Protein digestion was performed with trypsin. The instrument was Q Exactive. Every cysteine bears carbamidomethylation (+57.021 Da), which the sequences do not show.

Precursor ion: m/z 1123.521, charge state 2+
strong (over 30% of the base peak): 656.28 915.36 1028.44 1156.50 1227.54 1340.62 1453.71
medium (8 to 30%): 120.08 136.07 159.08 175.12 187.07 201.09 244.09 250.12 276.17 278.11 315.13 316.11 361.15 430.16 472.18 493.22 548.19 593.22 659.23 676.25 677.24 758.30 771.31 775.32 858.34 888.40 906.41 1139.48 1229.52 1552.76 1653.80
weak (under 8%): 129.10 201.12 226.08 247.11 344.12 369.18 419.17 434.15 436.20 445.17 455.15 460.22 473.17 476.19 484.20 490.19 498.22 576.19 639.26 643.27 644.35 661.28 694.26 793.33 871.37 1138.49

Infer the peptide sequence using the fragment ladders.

The precursor at m/z 1123.521 with charge 2+ has a neutral mass of 2245.027 Da.

y series (read from the C-terminus; start 19.018, water plus a proton):
y1 175.12: +156.10 = R
y2 276.17: +101.05 = T
y3 436.20: +160.03 = C(+57.02)
y4 493.22: +57.02 = G
y5 656.28: +163.06 = Y
y6 771.31: +115.03 = D
y7 858.34: +87.03 = S
y8 915.36: +57.02 = G
y9 1028.44: +113.08 = L/I
y10 1156.50: +128.06 = Q
y11 1227.54: +71.04 = A
y12 1340.62: +113.08 = L/I
y13 1453.71: +113.09 = L/I
y14 1552.76: +99.05 = V
The whole peptide (MH+) lies 693.27 above the last y ion, matching a stretch of undetermined residues

b-ion ladder, read starting at the N-terminus, from a single proton (1.007):
b(n) 187.07: +186.06 = a gap, perhaps W, or A + D, or E + G
b(n) 316.11: +129.04 = E
b(n) 430.16: +114.05 = N
b(n) 593.22: +163.06 = Y
b(n) 694.26: +101.04 = T
b(n) 793.33: +99.07 = V
b(n) 906.41: +113.08 = L/I

Together the steps give <gap 186.06>ENYTVLLAQLGSDYGCTR, with each open stretch written as its mass. L is written for L/I.

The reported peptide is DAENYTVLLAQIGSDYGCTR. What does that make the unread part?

186.06 Da is DA, whose residues add up to 186.064.
The whole peptide comes to 2245.032 Da, against 2245.027 measured.

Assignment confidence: firm, 99%
Assigned peaks: 136.07 Y immonium, 159.08 a2, 175.12 y1, 187.07 b2, 201.09 internal-AE, 201.12 internal-TV, 226.08 internal-EN-H2O, 244.09 internal-EN, 250.12 internal-NY-CO, 276.17 y2, 278.11 internal-NY, 315.13 internal-AEN, 316.11 b3, 419.17 y3-NH3, 430.16 b4, 436.20 y3, 476.19 y4-NH3, 493.22 y4, 576.19 b5-NH3, 593.22 b5, 639.26 y5-NH3, 656.28 y5, 676.25 b6-H2O, 677.24 b6-NH3, 694.26 b6, 771.31 y6, 775.32 b7-H2O, 793.33 b7, 858.34 y7, 888.40 b8-H2O, 906.41 b8, 915.36 y8, 1028.44 y9, 1138.49 y10-H2O, 1139.48 y10-NH3, 1156.50 y10, 1227.54 y11, 1340.62 y12, 1453.71 y13, 1552.76 y14